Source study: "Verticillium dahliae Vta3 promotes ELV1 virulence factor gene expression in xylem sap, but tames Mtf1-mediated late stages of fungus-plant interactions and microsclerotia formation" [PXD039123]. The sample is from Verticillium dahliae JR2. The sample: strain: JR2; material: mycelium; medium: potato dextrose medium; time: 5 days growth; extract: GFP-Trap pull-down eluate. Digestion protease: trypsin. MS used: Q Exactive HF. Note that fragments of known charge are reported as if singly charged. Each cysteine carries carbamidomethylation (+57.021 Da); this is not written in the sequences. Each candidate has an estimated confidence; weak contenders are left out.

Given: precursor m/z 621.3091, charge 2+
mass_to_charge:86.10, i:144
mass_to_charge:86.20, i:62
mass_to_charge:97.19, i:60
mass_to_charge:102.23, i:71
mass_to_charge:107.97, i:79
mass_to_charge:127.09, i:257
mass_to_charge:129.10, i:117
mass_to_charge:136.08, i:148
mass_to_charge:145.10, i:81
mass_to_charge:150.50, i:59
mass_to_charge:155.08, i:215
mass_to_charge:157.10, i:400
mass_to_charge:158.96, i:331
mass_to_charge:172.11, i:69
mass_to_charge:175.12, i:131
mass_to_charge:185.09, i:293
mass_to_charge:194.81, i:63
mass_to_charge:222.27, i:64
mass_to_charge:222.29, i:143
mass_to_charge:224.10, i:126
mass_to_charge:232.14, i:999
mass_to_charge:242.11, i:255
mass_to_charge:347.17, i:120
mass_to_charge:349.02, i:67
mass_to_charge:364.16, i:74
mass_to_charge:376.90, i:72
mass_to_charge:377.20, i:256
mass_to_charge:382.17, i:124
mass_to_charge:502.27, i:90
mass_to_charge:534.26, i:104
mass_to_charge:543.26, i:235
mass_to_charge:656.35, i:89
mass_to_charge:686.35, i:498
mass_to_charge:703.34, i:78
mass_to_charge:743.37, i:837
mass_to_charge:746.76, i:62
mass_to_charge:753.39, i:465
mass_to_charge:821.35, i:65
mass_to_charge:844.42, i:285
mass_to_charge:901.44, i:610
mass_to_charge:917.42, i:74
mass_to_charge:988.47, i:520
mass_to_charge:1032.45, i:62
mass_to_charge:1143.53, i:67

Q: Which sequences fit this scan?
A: {"VGPSGTGPEIDGR": "almost certain"}

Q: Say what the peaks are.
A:
  86.10 L/I immonium
  127.09 int. GP-CO
  129.10 a2
  155.08 int. GP
  157.10 b2
  175.12 y1
  185.09 int. PS
  224.10 int. GPS-H2O
  232.14 y2
  242.11 int. GPS
  347.17 y3
  534.26 y11-H2O 2+
  543.26 y11 2+
  686.35 y6
  743.37 y7
  844.42 y8
  901.44 y9
  988.47 y10